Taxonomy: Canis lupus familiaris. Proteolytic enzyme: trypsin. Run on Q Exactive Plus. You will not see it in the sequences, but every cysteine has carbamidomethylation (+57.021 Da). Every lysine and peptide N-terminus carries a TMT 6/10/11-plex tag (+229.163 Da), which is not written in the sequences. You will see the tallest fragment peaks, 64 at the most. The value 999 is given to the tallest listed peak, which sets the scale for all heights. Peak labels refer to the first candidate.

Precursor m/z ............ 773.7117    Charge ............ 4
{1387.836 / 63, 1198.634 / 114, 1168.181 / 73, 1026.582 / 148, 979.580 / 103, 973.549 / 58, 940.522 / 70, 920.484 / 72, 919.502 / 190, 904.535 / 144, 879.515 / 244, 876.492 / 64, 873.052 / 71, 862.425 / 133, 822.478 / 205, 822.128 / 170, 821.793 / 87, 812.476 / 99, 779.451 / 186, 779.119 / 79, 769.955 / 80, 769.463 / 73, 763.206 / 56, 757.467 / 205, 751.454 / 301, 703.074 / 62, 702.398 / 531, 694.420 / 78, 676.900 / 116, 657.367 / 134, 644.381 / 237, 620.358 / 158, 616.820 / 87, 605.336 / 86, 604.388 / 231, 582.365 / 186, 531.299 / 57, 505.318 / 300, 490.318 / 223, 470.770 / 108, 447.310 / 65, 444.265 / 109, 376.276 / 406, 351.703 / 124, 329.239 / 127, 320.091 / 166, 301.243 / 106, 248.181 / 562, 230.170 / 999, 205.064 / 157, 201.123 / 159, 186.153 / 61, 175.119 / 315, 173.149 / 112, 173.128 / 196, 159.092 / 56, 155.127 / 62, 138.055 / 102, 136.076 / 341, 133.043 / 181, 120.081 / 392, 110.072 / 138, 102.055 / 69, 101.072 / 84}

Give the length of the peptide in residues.
Peptide length = 21 residues.

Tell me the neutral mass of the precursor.
Take the m/z, subtract 1.00728, multiply what remains by 4, and you get 3090.818 Da.

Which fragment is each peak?
101.072  Imm-Q
120.081  Imm-F
136.076  Imm-Y
175.119  y1
230.170  tag ion
301.243  a1
329.239  b1
444.265  b2
531.299  b3
582.365  y11^3
644.381  b4
657.367  y6
694.420  y10^2
702.398  int(QTDK)
757.467  b5
779.119  y16^3
779.451  y16^3 13C
873.052  y11^2
904.535  b6
1168.181  y16^2
1387.836  y10

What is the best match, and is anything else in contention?
VDSLIFVQTDKPIYKPGQTVR
ID confidence: secure, 99%
Could also be: none close

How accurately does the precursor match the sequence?
Against the calculated m/z of 773.7085, the error is +4.1 ppm.